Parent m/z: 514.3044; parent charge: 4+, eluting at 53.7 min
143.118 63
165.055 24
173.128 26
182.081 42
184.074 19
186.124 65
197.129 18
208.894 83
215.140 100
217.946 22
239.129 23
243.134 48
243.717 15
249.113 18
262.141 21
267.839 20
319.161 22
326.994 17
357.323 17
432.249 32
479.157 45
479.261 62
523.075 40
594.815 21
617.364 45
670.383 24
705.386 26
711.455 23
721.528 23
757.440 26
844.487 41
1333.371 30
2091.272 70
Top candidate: LEKGLDGAKKAVGGLGKLGKD, probability 90%
Formula: C90H160N26O28
Error: -0.5 ppm
Share of listed intensity explained: 29%
Backbone bonds with an ion: 7 of 20
Organism: Homo sapiens
Measured neutral mass: 2053.188 Da
Ions assigned: 215.140 is a2, 243.134 is b2, 617.364 is y6, 844.487 is y9, 432.249 is y4, 757.440 is y16++, 319.161 is y3, 262.141 is y2

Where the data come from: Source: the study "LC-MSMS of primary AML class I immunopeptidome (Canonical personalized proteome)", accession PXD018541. Species: Homo sapiens. Experimental condition: material: leukemic blasts; clinical group: acute myeloid leukemia; extract: MHC class I peptides. No protease step here; the peptides were measured undigested. Spectra from Q Exactive HF.